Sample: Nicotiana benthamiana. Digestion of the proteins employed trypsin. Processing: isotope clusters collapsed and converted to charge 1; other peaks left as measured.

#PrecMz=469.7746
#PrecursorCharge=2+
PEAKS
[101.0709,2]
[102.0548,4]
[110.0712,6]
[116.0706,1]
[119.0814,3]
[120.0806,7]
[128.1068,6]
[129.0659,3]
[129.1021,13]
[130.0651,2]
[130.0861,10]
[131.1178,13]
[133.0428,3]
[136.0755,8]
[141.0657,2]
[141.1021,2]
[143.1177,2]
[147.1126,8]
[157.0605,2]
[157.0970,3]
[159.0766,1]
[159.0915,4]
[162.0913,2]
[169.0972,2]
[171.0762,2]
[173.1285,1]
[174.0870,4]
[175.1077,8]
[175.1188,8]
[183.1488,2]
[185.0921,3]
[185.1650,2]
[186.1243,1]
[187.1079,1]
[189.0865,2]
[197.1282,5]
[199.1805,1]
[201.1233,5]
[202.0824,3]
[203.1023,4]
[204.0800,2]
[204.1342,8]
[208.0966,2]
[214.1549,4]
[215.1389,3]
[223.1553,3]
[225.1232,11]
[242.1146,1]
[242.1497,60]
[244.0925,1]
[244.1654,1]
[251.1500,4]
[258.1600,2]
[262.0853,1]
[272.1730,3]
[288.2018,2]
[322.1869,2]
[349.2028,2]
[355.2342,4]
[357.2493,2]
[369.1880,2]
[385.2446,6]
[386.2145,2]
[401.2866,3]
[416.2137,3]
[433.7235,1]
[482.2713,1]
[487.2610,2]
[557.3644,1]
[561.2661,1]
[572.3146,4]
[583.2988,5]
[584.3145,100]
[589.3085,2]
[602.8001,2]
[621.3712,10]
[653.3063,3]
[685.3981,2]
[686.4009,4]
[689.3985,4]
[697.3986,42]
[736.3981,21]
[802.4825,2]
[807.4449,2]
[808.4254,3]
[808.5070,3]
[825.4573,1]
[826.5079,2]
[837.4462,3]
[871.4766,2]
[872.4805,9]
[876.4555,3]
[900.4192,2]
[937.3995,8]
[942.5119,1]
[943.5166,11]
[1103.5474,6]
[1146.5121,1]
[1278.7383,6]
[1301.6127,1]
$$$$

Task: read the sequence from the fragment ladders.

The neutral mass calculated from the precursor m/z 469.7746 and charge 2+ is 937.535 Da.

From a start of water plus a proton (19.018), the y ions read from the C-terminal end:
y1 175.1188: +156.1010 = R
y2 272.1730: +97.0542 = P
y3 386.2145: +114.0415 = N
y4 487.2610: +101.0465 = T
y5 584.3145: +97.0535 = P
y6 697.3986: +113.0841 = L/I
y7 825.4573: +128.0587 = Q
Last y ion to whole peptide (MH+): 113.08 = L/I

From the N-terminus, the b series, with one proton (1.007) as its origin:
b2 242.1497: +241.1424 = tentatively L/I + Q, order unknown
b3 355.2342: +113.0845 = L/I

This spectrum was matched to LQIPTNPR, which has a computed mass of 937.535 Da. The masses do not tell L from I, so that choice is not read from the ladders.

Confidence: 99%
Matched peaks: 175.1188 = y1 +R; 272.1730 = y2 +P; 386.2145 = y3 +N; 487.2610 = y4 +T; 584.3145 = y5 +P; 697.3986 = y6 +I; 349.2028 = y6 2+; 825.4573 = y7 +Q; 242.1497 = b2 +LQ; 355.2342 = b3 +I; 369.1880 = y3-NH3; 807.4449 = y7-H2O; 808.4254 = y7-NH3; 225.1232 = b2-NH3; 214.1549 = a2; 101.0709 = imm. Q